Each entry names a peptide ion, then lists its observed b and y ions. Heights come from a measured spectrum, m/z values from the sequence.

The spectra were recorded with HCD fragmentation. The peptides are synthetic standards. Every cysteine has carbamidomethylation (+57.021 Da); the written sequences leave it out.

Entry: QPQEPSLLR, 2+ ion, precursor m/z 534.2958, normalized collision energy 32
175.119, 13 [y1]; 226.119, 3 [b2]; 288.203, 6 [y2];
293.190, 7 [y5++]; 401.287, 3 [y3]; 470.267, 4 [y8++];
488.319, 5 [y4]; 585.372, 100 [y5]; 714.414, 14 [y6];
842.473, 24 [y7]

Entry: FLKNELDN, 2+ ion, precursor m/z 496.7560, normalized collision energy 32
133.061, 100 [y1]; 248.088, 38 [y2]; 261.160, 16 [b2];
316.674, 5 [b5++]; 361.172, 4 [y3]; 389.255, 2 [b3];
430.729, 3 [b7++]; 503.298, 11 [b4]; 632.340, 40 [b5];
732.352, 65 [y6]; 745.424, 16 [b6]; 845.436, 22 [y7];
860.451, 16 [b7]

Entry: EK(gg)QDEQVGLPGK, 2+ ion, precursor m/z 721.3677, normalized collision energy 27
147.113, 4 [y1]; 204.134, 6 [y2]; 301.187, 100 [y3];
372.188, 8 [b2]; 414.271, 5 [y4]; 471.293, 20 [y5];
500.246, 4 [b3]; 570.361, 7 [y6]; 615.273, 1 [b4];
656.846, 3 [y11++]; 698.420, 4 [y7]; 744.316, 1 [b5];
827.462, 5 [y8]; 872.374, 2 [b6]; 942.489, 11 [y9];
971.443, 4 [b7]; 1028.464, 2 [b8]; 1070.548, 18 [y10];
1141.548, 17 [b9]

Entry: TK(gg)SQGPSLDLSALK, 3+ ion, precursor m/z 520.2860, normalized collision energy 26
147.113, 8 [y1]; 260.197, 5 [y2]; 266.179, 1 [y5++];
280.145, 2 [b4++]; 308.656, 4 [b5++]; 331.234, 4 [y3];
344.193, 15 [b2]; 357.182, 8 [b6++]; 380.234, 8 [y7++];
400.698, 13 [b7++]; 418.266, 21 [y4]; 431.225, 4 [b3];
457.241, 2 [b8++]; 472.277, 52 [y9++]; 500.787, 11 [y10++];
531.350, 31 [y5]; 559.283, 10 [b4]; 608.333, 5 [y12++];
616.305, 58 [b5]; 646.377, 100 [y6]; 729.402, 3 [y13++];
759.461, 41 [y7]; 800.390, 19 [b7]; 846.493, 51 [y8];
913.474, 1 [b8]; 943.546, 11 [y9]; 1000.567, 8 [y10];
1028.501, 3 [b9]